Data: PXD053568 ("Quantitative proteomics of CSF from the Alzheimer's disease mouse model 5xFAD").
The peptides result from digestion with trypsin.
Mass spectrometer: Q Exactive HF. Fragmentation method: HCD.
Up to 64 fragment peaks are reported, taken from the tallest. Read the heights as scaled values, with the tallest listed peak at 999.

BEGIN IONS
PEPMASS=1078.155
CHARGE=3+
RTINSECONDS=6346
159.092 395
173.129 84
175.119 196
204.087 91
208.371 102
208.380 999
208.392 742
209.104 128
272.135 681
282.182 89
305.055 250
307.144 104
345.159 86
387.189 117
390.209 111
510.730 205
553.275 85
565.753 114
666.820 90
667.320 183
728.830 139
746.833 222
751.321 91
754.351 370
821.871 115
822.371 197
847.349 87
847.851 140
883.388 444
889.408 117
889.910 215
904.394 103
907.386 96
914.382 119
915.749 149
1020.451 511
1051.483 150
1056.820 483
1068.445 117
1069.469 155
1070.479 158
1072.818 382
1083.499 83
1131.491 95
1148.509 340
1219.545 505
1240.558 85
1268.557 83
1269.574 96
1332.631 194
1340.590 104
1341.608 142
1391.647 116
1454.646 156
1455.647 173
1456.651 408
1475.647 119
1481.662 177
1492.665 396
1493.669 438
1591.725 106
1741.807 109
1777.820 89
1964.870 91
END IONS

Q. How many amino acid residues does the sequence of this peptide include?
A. Number of residues: 28.

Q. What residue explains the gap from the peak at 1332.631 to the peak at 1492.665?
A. For a gap of 160.034, the match is cysteine (C) with carbamidomethylation, with residue mass 160.031.

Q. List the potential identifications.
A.
* RNGMAGYYGVSLADWVC[Carbamidomethyl]LAQHESNYNTR (confidence 0.90)

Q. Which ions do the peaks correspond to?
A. 159.09 = Imm-W | 175.12 = y1 | 345.16 = C[Carbamidomethyl]LA internal | 387.19 = SLAD internal | 390.21 = y3 | 510.73 = y8^2+ | 553.28 = y4 | 565.75 = y9-H2O^2+ | 666.82 = y11^2+ | 667.32 = y5 | 746.83 = y12^2+ | 754.35 = y6 | 883.39 = y7 | 889.41 = y14^2+ | 889.91 = y14^2+ isotope | 1020.45 = y8 | 1051.48 = b10-H2O | 1131.49 = y9-NH3 | 1148.51 = y9 | 1219.55 = y10 | 1332.63 = y11 | 1340.59 = b24^2+ | 1455.65 = b14 | 1475.65 = y12-NH3 | 1481.66 = y26^2+ | 1492.67 = y12 | 1493.67 = y12 isotope | 1591.73 = y13 | 1777.82 = y14

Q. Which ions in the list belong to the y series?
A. y1, y3, y4, y5, y6, y7, y8, y9, y10, y11, y12, y13, y14 and y26.

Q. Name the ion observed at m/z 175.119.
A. Identity of m/z 175.119: y1 - the last residue (R), charge 1+.

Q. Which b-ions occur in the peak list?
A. b14 and b24.

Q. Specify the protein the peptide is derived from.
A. Lysozyme C-2 (Lyz2, P08905), residues 32 to 59.